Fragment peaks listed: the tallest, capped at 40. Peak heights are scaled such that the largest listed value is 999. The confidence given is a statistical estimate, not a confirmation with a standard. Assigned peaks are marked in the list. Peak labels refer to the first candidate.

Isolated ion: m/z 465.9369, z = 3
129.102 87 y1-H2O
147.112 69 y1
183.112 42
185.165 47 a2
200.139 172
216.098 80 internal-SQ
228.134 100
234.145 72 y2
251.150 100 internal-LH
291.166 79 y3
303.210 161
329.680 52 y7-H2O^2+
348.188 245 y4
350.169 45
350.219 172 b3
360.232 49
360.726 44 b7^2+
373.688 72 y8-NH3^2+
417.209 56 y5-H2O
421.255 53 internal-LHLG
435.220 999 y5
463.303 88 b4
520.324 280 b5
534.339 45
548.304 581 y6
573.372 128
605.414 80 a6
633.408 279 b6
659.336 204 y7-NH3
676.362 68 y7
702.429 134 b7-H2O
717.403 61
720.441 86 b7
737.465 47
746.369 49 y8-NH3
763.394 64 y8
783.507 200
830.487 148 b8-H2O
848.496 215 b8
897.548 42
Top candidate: VLHLGISQISGGSK
Certainty: 99%
PTMs: none
Molecular formula: C61H106N18O19
Bond coverage: 11 of 13
Source protein: Iron-only hydrogenase maturation rSAM protein HydG (hydG, C0D3S4)
Residues the ladder does not order: V1-H3

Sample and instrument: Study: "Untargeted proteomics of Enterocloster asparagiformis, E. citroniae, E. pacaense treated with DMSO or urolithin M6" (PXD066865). Sample details: material: cell lysate; treatment: vehicle (DMSO); time: 4 h. The peptides result from digestion with trypsin. Acquired on Orbitrap Fusion.